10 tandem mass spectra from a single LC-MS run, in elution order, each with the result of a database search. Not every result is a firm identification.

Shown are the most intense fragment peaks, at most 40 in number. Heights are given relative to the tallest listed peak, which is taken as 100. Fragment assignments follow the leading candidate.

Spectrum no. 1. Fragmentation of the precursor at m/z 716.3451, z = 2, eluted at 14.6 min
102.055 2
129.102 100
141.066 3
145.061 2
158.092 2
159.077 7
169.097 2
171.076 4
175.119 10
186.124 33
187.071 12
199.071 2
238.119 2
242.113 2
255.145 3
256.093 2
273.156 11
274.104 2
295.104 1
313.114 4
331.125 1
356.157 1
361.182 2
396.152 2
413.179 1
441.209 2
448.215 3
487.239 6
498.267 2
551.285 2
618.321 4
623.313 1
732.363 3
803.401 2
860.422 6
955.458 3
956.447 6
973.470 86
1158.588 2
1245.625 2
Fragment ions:
- y10, 973.470
- int GK, 186.124
- b2, 187.071
- int SGK, 273.156
- y1, 175.119
- a2, 159.077
- y9, 860.422
- y10-NH3, 956.447
- y10^2, 487.239
- y6, 618.321
- b4-H2O, 313.114
- int P(ox)G, 171.076
- y7, 732.363
- int SGK-H2O, 255.145
- y4, 448.215
- y10-H2O, 955.458
- b3-H2O, 256.093
- y8, 803.401
- b3, 274.104
- y11^2, 551.285
- int P(ox)GA, 242.113
- int SG, 145.061
- y12, 1158.588
- b5-H2O, 441.209
- y13, 1245.625
- y3, 361.182
- y1-NH3, 158.092
- Imm-E, 102.055
- int P(ox)GANG, 413.179
- int P(ox)GAN, 356.157
- y13^2, 623.313
- b4, 331.125
Match: GESGKP(ox)GANGLSGER
Est. probability: 0.90
Modifications: oxidation on P6 | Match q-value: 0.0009 | Source protein: Collagen alpha-1(III) chain (COL3A1, P02461) | Organism: Homo sapiens | Residues the ladder does not order: G1-E2, G10-L11, G13-E14

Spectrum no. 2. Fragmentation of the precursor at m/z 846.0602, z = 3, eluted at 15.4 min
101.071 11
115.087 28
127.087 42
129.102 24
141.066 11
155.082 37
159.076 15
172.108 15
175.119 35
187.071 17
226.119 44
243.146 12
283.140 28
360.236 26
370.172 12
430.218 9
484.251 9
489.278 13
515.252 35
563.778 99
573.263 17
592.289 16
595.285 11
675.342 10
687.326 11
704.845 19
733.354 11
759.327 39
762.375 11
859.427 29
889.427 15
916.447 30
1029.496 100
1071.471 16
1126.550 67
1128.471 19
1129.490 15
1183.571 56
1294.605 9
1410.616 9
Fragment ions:
- y10, 1029.496
- y11^2, 563.778
- y11, 1126.550
- y12, 1183.571
- int PQ, 226.119
- int PG-CO, 127.087
- b8, 759.327
- int PG, 155.082
- y1, 175.119
- y10^2, 515.252
- y9, 916.447
- y8, 859.427
- int GPQ, 283.140
- y3, 360.236
- y14^2, 704.845
- b2, 187.071
- b6, 573.263
- y12^2, 592.289
- b12, 1071.471
- y19^2, 889.427
- y3-NH3^2, 172.108
- a2, 159.076
- y4, 489.278
- int PGSAG, 370.172
- int NK, 243.146
- y7, 762.375
- Imm-Q, 101.071
- y15^2, 733.354
- y6, 675.342
- y13-NH3, 1294.605
- b16, 1410.616
- y8^2, 430.218
Match: GESGNKGEPGSAGPQGPP(ox)GPSGEEGKR
Est. probability: 0.90
Modifications: oxidation on P18 | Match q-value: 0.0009 | Source protein: Collagen alpha-2(I) chain (COL1A2, P08123) | Organism: Homo sapiens | Residues the ladder does not order: G1-E2, S3-K6, G7-E8, P9-A12, P14-Q15, G22-E23, G25-K26

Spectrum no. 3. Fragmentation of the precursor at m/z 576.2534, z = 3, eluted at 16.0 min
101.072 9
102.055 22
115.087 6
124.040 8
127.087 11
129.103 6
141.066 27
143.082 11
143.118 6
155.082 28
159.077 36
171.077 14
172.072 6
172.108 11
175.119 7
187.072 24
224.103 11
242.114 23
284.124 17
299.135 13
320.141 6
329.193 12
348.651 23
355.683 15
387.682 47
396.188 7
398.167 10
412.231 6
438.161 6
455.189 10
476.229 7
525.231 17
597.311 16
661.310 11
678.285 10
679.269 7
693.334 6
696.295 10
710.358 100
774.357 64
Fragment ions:
- y7-CH4SO, 710.358
- y7, 774.357
- y7^2, 387.682
- a2, 159.077
- b2, 187.072
- int PGS, 242.114
- Imm-E, 102.055
- b3, 284.124
- b6, 525.231
- y6-CH4SO, 597.311
- y7-CH4SO^2, 355.683
- int P(ox)GQ, 299.135
- y3, 329.193
- int PGS-H2O, 224.103
- y6, 661.310
- int PGENG, 455.189
- int PGEN, 398.167
- Imm-Q, 101.072
- y4, 476.229
- y1, 175.119
- int PGSPG, 396.188
- y4-CH4SO, 412.231
Match: GEPGSPGENGAP(ox)GQM(ox)GPR
Est. probability: 0.40

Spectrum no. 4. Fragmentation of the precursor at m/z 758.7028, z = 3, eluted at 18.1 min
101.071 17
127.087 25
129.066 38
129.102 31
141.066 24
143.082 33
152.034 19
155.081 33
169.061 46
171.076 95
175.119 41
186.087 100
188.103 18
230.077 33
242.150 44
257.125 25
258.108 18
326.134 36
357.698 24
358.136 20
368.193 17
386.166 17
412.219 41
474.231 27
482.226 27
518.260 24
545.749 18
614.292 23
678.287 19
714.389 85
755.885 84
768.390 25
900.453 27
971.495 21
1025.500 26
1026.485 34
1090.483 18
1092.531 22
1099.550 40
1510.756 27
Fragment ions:
- b2, 186.087
- int P(ox)G, 171.076
- y7, 714.389
- y16^2, 755.885
- b2-NH3, 169.061
- int P(ox)K, 242.150
- y1, 175.119
- int P(ox)GP(ox)K, 412.219
- y12, 1099.550
- int AG, 129.066
- int AA, 143.082
- int PG, 155.081
- y16, 1510.756
- y9, 900.453
- y11-NH3, 1025.500
- b3, 257.125
- int PG-CO, 127.087
- y7^2, 357.698
- y10, 971.495
- int AGE, 258.108
- Imm-Q, 101.071
Match: GQAGVM(ox)GFP(ox)GP(ox)KGAAGEPGKAGER
Est. probability: 0.40

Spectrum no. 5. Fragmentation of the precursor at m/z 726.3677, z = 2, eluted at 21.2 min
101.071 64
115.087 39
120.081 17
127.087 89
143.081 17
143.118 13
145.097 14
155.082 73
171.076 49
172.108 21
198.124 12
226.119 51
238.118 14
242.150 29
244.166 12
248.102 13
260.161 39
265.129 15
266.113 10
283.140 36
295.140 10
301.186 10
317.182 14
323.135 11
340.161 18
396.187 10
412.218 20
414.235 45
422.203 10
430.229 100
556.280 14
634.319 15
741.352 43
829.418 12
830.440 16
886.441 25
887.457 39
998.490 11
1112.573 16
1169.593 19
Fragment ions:
- y4, 430.229
- a2, 127.087
- b2, 155.082
- Imm-Q, 101.071
- int PQ, 226.119
- int P(ox)G, 171.076
- y2, 260.161
- y9, 887.457
- b3, 283.140
- y2-H2O, 242.150
- y4-H2O, 412.218
- y12, 1169.593
- b4, 340.161
- int P(ox)G-CO, 143.081
- Imm-F, 120.081
- y8, 830.440
- y11, 1112.573
- b3-H2O, 265.129
- y6, 634.319
- y3, 317.182
- int PQ-CO, 198.124
- b4-NH3, 323.135
- y10-NH3, 998.490
- b3-NH3, 266.113
Match: GPQGPQGPVGFP(ox)GP(ox)K
Est. probability: 0.75

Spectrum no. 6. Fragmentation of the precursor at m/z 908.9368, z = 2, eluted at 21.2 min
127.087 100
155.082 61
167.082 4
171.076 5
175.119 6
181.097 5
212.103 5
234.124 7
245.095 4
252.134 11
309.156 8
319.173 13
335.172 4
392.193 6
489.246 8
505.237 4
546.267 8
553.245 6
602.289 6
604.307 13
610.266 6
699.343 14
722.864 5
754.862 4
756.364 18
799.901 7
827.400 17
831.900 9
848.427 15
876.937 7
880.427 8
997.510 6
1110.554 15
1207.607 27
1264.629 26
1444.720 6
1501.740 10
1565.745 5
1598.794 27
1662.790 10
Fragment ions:
- a2, 127.087
- b2, 155.082
- y13, 1207.607
- y18-CH4SO, 1598.794
- y14, 1264.629
- y8, 756.364
- y9, 827.400
- y12, 1110.554
- y19-CH4SO^2, 848.427
- y7, 699.343
- y13^2, 604.307
- y3, 319.173
- b3, 252.134
- y18, 1662.790
- y17-CH4SO, 1501.740
- y18^2, 831.900
- b4, 309.156
- b6-CH4SO, 489.246
- b7-CH4SO, 546.267
- y19^2, 880.427
- b3-H2O, 234.124
- y18-CH4SO^2, 799.901
- p-CH4SO^2, 876.937
- y11, 997.510
- y16-CH4SO, 1444.720
- y1, 175.119
- b7, 610.266
- y6, 602.289
- b6, 553.245
- y17, 1565.745
- y16-CH4SO^2, 722.864
- int P(ox)G, 171.076
- y16^2, 754.862
- int PM(ox), 245.095
- y5, 505.237
Match: GPPGPM(ox)GPP(ox)GLAGPPGESGR
Est. probability: 0.35
Not ruled out: GPPGPM(ox)GPP(ox)GIAGPPGESGR (0.35); GPPGP(ox)MGPP(ox)GLAGPPGESGR (0.20)

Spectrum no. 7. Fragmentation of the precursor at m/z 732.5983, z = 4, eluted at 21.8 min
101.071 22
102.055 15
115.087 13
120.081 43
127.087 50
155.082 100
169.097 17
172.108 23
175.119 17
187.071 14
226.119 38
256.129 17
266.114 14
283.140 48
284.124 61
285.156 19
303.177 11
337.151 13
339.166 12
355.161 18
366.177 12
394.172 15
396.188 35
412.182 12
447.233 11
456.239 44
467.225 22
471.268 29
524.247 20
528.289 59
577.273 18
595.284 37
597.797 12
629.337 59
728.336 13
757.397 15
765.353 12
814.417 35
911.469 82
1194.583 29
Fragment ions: none made
Match: unidentified

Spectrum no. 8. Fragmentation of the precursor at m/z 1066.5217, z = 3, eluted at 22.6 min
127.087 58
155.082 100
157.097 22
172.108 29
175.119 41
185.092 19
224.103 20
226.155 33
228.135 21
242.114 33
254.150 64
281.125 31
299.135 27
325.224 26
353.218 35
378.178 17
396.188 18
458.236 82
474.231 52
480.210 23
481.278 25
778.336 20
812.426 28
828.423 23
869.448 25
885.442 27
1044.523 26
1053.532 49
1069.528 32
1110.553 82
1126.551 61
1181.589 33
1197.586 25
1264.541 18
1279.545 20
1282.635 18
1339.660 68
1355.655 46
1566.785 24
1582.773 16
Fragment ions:
- b2, 155.082
- y4, 458.236
- y12, 1110.553
- y15, 1339.660
- a2, 127.087
- y11, 1053.532
- y1, 175.119
- b3, 242.114
- y13, 1181.589
- b4-H2O, 281.125
- y8, 812.426
- b4, 299.135
- y9, 869.448
- y18, 1566.785
- int PP(ox)GPD, 480.210
- int GV, 157.097
- int VGA, 228.135
- b3-H2O, 224.103
- b9, 778.336
- int PS, 185.092
- b5, 396.188
- y14, 1282.635
- b5-H2O, 378.178
Match: GPSGPP(ox)GPDGNKGEP(ox)GVVGAVGTAGPSGPSGLPGER
Est. probability: 0.25
Not ruled out: GPSGPP(ox)GP(ox)DGNKGEPGVVGAVGTAGPSGPSGLPGER (0.05)
Localization is not certain.

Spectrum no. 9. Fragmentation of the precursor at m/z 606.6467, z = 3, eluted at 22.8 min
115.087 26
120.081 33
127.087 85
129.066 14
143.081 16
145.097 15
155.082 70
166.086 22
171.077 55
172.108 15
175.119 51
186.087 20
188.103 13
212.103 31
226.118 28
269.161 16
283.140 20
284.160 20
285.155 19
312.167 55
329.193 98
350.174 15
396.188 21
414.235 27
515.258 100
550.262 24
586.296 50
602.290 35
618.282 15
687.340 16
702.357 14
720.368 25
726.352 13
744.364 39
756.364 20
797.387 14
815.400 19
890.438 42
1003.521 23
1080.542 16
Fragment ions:
- y5, 515.258
- y3, 329.193
- a2, 127.087
- b2, 155.082
- y3-NH3, 312.167
- int P(ox)G, 171.077
- y1, 175.119
- y6, 586.296
- b10, 890.438
- y8, 744.364
- int PQ, 226.118
- b8, 720.368
- b6, 550.262
- b11, 1003.521
- int P(ox)GPQ, 396.188
- int GLP(ox), 284.160
- int QG, 186.087
- int GPQ, 283.140
- y9, 815.400
- int P(ox)G-CO, 143.081
- y12-H2O, 1080.542
- y7, 687.340
- b8-H2O, 702.357
- y9-H2O, 797.387
- int AG, 129.066
- y8-H2O, 726.352
Match: GPP(ox)GPQGLP(ox)GLAGTAGEPGR
Est. probability: 0.30

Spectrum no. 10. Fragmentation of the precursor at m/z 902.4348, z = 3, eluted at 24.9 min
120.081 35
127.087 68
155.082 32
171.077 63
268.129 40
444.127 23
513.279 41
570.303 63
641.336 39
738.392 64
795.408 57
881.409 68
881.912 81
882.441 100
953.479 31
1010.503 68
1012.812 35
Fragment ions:
- y10, 882.441
- y20^2 iso1, 881.912
- y12, 1010.503
- int GP-CO, 127.087
- y20^2, 881.409
- y8, 738.392
- int P(ox)G, 171.077
- y6, 570.303
- y9, 795.408
- y5, 513.279
- int P(ox)GP, 268.129
- y7, 641.336
- Imm-F, 120.081
- int GP, 155.082
- y11, 953.479
Match: GFTGLQGLP(ox)GPP(ox)GPSGDQGASGPAGPSGPR
Est. probability: 0.35

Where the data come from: The sample is from Homo sapiens. Human Achilles (energy storing) and anterior tibialis (positional) tendons from middle-aged and old donors were compared. Interfascicular matrix and fascicle regions were laser-captured separately for proteomics to test whether Achilles IFM is specialised and changes with ageing. The digesting enzyme was trypsin. Spectra were acquired on Q Exactive.